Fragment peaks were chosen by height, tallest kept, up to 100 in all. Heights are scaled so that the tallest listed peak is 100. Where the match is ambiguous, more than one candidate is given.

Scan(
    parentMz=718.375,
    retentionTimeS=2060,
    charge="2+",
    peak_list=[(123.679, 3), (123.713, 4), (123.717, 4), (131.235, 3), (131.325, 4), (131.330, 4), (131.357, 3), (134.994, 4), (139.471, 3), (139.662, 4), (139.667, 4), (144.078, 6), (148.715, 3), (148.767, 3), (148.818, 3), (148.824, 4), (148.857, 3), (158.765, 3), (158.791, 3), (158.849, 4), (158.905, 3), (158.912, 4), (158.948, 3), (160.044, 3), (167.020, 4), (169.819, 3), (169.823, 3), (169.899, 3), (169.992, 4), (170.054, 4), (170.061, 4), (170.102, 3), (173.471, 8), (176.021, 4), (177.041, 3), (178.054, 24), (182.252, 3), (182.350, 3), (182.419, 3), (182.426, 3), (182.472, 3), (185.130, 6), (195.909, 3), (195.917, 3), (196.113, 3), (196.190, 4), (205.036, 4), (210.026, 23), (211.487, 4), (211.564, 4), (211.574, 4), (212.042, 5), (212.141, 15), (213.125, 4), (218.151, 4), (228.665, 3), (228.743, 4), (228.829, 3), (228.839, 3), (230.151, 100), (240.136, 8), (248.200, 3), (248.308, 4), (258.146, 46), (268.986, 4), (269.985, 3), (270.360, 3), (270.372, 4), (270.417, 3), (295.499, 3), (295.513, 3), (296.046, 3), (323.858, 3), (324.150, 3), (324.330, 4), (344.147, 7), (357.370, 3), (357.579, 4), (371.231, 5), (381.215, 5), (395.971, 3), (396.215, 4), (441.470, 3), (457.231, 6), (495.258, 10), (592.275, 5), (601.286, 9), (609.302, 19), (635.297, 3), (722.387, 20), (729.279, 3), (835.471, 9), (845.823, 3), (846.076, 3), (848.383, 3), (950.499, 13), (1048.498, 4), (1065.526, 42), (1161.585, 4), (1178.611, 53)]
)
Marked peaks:
218.151	y2 +AK
381.215	y3 +Y
495.258	y4 +N
609.302	y5 +N
722.387	y6 +I
835.471	y7 +I
950.499	y8 +D
1065.526	y9 +D
1178.611	y10 +I
258.146	b2 +[Carbamidomethyl]-SL
371.231	b3 +I
601.286	b5 +DD
592.275	y5-NH3
1048.498	y9-NH3
1161.585	y10-NH3
240.136	b2-H2O
230.151	a2
344.147	IDD internal
457.231	LIDD internal
Plausible peptides:
1) [Carbamidomethyl]-SLIDDIINNYAK | 65%
2) none of these | 35%
Neutral mass: 1434.735 Da

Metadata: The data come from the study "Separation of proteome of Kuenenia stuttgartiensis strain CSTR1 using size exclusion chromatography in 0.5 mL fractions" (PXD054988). The sample was obtained from Candidatus Kuenenia stuttgartensis. Digestion was done with trypsin. The mass spectrometer used was Orbitrap Fusion, with HCD as the fragmentation method.